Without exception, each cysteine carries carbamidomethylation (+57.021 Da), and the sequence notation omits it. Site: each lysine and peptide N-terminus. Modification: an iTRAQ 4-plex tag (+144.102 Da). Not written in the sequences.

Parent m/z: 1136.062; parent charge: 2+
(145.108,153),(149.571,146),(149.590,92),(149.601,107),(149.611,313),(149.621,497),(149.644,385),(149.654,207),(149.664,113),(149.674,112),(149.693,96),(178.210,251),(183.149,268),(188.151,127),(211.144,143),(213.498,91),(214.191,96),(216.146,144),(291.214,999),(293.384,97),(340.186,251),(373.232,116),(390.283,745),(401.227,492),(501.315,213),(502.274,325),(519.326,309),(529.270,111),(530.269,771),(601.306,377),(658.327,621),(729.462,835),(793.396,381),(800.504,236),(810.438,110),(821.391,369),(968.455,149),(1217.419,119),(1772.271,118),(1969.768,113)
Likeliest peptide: AANEAGYFNEEMAPIEVK
Probability correct: 0.99
Competing matches: -
Calculated mass: 2270.1133 Da; Backbone bonds with an ion: 12 of 17; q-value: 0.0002; From protein: 3-ketoacyl-CoA thiolase, mitochondrial (Acaa2, Q8BWT1); Position in protein: 192-209; Organism: Mus musculus; Measured neutral mass: 2270.109 Da
Marked peaks: 145.108 = whole tag, 183.149 = int. PI-CO, 188.151 = a(1), 211.144 = int. PI, 216.146 = b(1), 291.214 = y(1), 340.186 = int. PIE, 373.232 = a(3), 390.283 = y(2), 401.227 = b(3), 501.315 = y(3)-H2O, 502.274 = a(4), 519.326 = y(3), 530.269 = b(4), 601.306 = b(5), 658.327 = b(6), 729.462 = y(5), 793.396 = a(7), 800.504 = y(6), 821.391 = b(7), 968.455 = b(8)

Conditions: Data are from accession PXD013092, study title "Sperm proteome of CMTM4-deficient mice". Sampled organism(s): Mus musculus. Sample details: material: sperm; itraq mix: Cmtm4 knockout and wild type. The proteins had been digested by trypsin. MS/MS acquired on Q Exactive.